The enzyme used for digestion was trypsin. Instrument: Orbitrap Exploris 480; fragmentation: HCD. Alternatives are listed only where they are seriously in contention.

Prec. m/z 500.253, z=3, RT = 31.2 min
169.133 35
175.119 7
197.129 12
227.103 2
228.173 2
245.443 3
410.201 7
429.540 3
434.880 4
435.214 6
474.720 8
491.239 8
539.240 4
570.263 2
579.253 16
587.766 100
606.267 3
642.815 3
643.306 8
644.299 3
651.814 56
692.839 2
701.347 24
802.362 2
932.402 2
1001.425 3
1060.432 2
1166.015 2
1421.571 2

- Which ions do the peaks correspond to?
  175.12 is y1, 491.24 is y4, 606.27 is y5, 410.20 is y7++, 474.72 is y8++, 539.24 is y9++, 587.77 is y10++, 651.81 is y11++, 434.88 is y11+++, 701.35 is y12++, 197.13 is b2, 802.36 is y7-NH3, 579.25 is y10-NH3++, 642.82 is y11-H2O++, 643.31 is y11-NH3++, 692.84 is y12-NH3++, 169.13 is a2, 227.10 is PE internal, 435.21 is y11+++ 13C

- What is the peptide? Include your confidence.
  PVKPEEGRDMANR
ID confidence: very high